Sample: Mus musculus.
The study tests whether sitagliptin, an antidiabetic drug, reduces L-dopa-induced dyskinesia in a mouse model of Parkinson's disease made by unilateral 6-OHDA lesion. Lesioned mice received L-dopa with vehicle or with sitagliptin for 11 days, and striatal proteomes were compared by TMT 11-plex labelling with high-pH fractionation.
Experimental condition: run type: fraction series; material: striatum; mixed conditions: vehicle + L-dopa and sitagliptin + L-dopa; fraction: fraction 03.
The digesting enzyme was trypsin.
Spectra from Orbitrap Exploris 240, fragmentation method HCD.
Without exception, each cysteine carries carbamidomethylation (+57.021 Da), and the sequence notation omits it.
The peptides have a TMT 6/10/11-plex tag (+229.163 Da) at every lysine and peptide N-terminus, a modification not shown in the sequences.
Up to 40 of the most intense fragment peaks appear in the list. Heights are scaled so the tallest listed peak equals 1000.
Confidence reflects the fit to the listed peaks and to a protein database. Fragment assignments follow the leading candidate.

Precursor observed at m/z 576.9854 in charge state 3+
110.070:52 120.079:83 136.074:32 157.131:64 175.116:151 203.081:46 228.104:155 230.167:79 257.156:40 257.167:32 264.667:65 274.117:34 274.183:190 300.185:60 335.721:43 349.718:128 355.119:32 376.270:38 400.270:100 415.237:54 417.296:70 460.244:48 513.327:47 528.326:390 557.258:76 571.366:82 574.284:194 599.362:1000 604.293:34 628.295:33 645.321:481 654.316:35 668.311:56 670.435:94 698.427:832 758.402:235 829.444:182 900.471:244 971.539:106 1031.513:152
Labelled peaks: y1 at 175.116, y2 at 274.183, y4 at 460.244, y5 at 574.284, y6 at 645.321, y7 at 758.402, y8 at 829.444, y9 at 900.471, y10 at 1031.513, b2 at 400.270, b3 at 528.326, b4 at 599.362, b5 at 698.427, b8 at 971.539, y2-NH3 at 257.156, y5-NH3 at 557.258, y6-NH3 at 628.295, a4 at 571.366, a5 at 670.435, int(MA) at 203.081, int(MAA) at 274.117, whole tag at 230.167
Matches:
#1 GLQAVMAALANGEVR [near certain]
Modifications: only the fixed ones; Molecular formula: C71[13C]4H130N21[15N]O22S; Calculated mass: 1727.9555 Da; Mass error: -12.2 ppm; Cleavages seen: 12 of 14; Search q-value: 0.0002; Species: Mus musculus; Observed mass: 1727.934 Da; Order not shown by the fragments: G1-L2, G12-E13